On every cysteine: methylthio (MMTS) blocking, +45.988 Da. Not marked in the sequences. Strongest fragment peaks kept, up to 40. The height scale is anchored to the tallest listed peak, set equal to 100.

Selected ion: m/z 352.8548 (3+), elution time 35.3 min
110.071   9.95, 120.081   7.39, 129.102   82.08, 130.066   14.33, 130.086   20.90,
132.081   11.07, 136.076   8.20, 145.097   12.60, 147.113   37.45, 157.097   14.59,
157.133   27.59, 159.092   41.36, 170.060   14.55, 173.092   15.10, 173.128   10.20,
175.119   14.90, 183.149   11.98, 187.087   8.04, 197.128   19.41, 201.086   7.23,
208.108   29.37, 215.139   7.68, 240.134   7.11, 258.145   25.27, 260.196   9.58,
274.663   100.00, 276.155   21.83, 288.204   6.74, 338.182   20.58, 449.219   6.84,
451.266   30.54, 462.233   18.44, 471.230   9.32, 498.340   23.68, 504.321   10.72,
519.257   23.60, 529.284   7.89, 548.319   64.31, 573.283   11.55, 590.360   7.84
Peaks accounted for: 147.113 -> y1 +K, 129.102 -> y1-H2O, 130.086 -> y1-NH3, 110.071 -> Imm-H, 159.092 -> Imm-W
Peptide call: WTVEHSLGK [low]

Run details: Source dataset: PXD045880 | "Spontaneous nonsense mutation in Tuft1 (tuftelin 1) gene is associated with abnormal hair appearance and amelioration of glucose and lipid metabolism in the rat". The specimen is from Rattus norvegicus. The sample: strain: BXH6 recombinant inbred; material: liver; genotype: wild type. Proteins were cut into peptides with trypsin. The measurements used Orbitrap Exploris 480 as the mass spectrometer and HCD for fragmentation.